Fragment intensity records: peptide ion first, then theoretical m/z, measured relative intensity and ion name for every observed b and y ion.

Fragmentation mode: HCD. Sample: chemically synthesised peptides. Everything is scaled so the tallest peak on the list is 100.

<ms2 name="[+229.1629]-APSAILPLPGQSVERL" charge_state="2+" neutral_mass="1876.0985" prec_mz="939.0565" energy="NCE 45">
<x>288.203 301.207 398.260 417.246 485.292 516.314 556.329 603.346 669.413 731.405 782.497 788.426 879.550 885.479 992.634 998.563 1095.616 1208.700 1321.784 1392.821 1479.853 1576.906</x>
<rel>24 100 7 3 30 4 72 4 42 1 21 3 1 14 1 2 25 6 2 2 1 4</rel>
<ion>"y2" "b1" "b2" "y3" "b3" "y4" "b4" "y5" "b5" "y6" "b6" "y7" "b7" "y8" "b8" "y9" "y10" "y11" "y12" "y13" "y14" "y15"</ion>
</ms2>

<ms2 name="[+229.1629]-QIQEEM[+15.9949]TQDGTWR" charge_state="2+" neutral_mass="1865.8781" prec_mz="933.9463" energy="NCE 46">
<x>175.119 358.229 361.198 462.246 471.313 519.267 599.371 634.294 728.414 762.353 857.457 863.401</x>
<rel>47 100 14 3 34 93 28 4 24 18 14 5</rel>
<ion>"y1" "b1" "y2" "y3" "b2" "y4" "b3" "y5" "b4" "y6" "b5" "y7"</ion>
</ms2>

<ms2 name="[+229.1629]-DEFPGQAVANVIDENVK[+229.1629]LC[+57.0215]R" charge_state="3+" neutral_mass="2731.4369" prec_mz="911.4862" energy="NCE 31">
<x>175.119 335.150 345.197 448.234 474.240 509.805 574.326 621.308 631.840 688.382 737.916 775.382 794.938 805.492 830.456 879.990 903.441 915.509 974.478 979.538 1008.049 1018.603 1056.575 1073.547 1130.109 1143.113 1144.584 1147.646 1194.631 1199.655 1258.627 1262.672 1279.670 1357.695 1375.756 1474.825 1585.806 1588.868 1659.905</x>
<rel>22 9 22 9 39 22 100 83 9 13 4 9 13 9 22 30 26 9 39 4 9 9 74 22 26 9 17 13 13 9 13 30 22 9 35 9 17 13 13</rel>
<ion>"y1" "y2" "b1" "y3" "b2" "y6^2+" "y7^2+" "b3" "y8^2+" "y9^2+" "y10^2+" "b5" "y11^2+" "y4" "y12^2+" "y13^2+" "b6" "y14^2+" "b7" "y15^2+" "y16^2+" "y6" "y17^2+" "b8" "y18^2+" "b17^2+" "b9" "y7" "y19^2+" "b18^2+" "b10" "y8" "b19^2+" "b11" "y9" "y10" "b13" "y11" "y12"</ion>
</ms2>

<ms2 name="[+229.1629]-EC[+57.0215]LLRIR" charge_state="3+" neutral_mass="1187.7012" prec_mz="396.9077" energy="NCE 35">
<x>175.119 222.656 279.198 288.203 335.740 359.213 415.755 444.304 451.260 519.243 557.388 632.328 670.472 745.412 830.503</x>
<rel>63 3 5 30 5 50 35 4 23 100 4 33 3 9 5</rel>
<ion>"y1" "y3^2+" "y4^2+" "y2" "y5^2+" "b1" "y6^2+" "y3" "b5^2+" "b2" "y4" "b3" "y5" "b4" "y6"</ion>
</ms2>

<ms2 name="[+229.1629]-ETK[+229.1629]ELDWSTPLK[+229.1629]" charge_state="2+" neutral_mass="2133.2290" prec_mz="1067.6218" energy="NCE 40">
<x>359.213 376.276 460.260 489.360 586.413 587.840 680.879 687.460 724.395 774.492 774.919 817.518 837.995 888.519 946.561 960.572 1059.645 1075.599 1174.672 1188.683 1317.725 1360.751 1447.783 1548.831</x>
<rel>20 73 10 10 91 32 6 19 5 15 3 20 1 5 42 26 16 8 100 4 3 11 9 4</rel>
<ion>"b1" "y1" "b2" "y2" "y3" "b6^2+" "b7^2+" "y4" "b8^2+" "y5" "b9^2+" "b3" "y10^2+" "y11^2+" "b4" "y6" "b5" "y7" "b6" "y8" "y9" "b7" "b8" "b9"</ion>
</ms2>

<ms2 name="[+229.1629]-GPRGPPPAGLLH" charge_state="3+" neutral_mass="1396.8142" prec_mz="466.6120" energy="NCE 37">
<x>156.077 269.161 270.676 287.192 299.187 347.714 382.245 396.240 444.766 480.285 508.796 540.346 565.338 597.367 607.356 621.880 704.409 959.562 1016.584 1129.668</x>
<rel>100 10 5 3 2 5 2 11 4 10 98 2 55 2 3 12 3 1 18 7</rel>
<ion>"y1" "y2" "b3^2+" "b1" "b4^2+" "b5^2+" "y3" "b6^2+" "b7^2+" "b8^2+" "b9^2+" "b3" "b10^2+" "b4" "y6" "b11^2+" "y7" "b8" "b9" "b10"</ion>
</ms2>

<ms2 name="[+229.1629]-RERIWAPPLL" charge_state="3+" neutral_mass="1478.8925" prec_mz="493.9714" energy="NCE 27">
<x>132.102 245.186 342.239 439.292 521.311 569.838 618.364 674.906</x>
<rel>30 2 2 4 37 11 4 100</rel>
<ion>"y1" "y2" "y3" "y4" "b6^2+" "b7^2+" "b8^2+" "b9^2+"</ion>
</ms2>